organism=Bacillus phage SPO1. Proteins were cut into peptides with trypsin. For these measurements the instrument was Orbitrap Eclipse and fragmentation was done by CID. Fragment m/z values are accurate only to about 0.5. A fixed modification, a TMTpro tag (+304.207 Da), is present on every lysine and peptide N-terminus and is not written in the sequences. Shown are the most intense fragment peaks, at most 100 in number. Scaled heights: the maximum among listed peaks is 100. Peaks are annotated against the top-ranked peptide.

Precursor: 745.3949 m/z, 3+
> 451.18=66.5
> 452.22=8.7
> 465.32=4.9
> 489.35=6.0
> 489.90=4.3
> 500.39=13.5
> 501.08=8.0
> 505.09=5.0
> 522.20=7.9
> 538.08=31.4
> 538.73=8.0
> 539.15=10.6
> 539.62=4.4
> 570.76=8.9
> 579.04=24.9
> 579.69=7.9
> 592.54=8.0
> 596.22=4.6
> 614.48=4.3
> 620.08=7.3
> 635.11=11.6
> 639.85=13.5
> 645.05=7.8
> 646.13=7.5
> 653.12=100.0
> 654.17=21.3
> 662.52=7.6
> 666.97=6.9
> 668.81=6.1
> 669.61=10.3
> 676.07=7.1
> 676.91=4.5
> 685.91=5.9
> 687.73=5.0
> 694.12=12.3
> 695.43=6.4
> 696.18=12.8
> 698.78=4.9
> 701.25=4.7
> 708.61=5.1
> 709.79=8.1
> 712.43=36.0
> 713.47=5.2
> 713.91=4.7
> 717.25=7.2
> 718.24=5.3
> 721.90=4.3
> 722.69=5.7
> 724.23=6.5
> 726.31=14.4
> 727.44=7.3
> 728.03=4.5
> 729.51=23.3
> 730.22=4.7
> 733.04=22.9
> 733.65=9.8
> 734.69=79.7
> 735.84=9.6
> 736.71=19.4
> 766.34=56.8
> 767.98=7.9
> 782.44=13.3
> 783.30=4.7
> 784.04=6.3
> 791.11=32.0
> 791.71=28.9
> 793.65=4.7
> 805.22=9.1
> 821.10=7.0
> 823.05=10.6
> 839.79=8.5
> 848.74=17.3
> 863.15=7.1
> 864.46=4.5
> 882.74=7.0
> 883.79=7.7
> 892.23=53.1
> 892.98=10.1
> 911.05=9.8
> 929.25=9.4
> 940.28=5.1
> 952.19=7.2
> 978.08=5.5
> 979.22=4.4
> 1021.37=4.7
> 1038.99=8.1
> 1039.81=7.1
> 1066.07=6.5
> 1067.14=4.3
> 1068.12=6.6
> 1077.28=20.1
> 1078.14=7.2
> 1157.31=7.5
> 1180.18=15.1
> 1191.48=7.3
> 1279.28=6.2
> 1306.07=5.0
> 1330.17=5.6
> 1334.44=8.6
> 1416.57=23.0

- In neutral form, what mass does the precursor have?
  2233.163 Da, i.e. (m/z − 1.00728) × 3.

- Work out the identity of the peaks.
  y1+ at 451.18; y2+ at 538.08; y3+ at 653.12; y4+ at 766.34; y5+ at 929.25; y7+ at 1157.31; y7++ at 579.04; b2+ at 505.09; b5+ at 863.15; b7+ at 1077.28; b8+ at 1191.48; b10++ at 734.69; b11++ at 791.11; b12++ at 848.74; b13++ at 892.23; y3-H2O+ at 635.11; b11-H2O++ at 782.44; b12-H2O++ at 839.79; y1+ isotope at 452.22; y3+ isotope at 654.17; b7+ isotope at 1078.14

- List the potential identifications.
  - TVTEQDVNNYLDSK (prob. 99%)

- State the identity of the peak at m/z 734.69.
  m/z 734.69 = b10++; the first 10 residues (TVTEQDVNNY), charge 2+.

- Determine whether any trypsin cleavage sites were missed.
  None were missed.

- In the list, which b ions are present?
  b2, b5, b7, b8, b10, b11, b12 and b13.

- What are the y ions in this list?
  y1, y2, y3, y4, y5 and y7.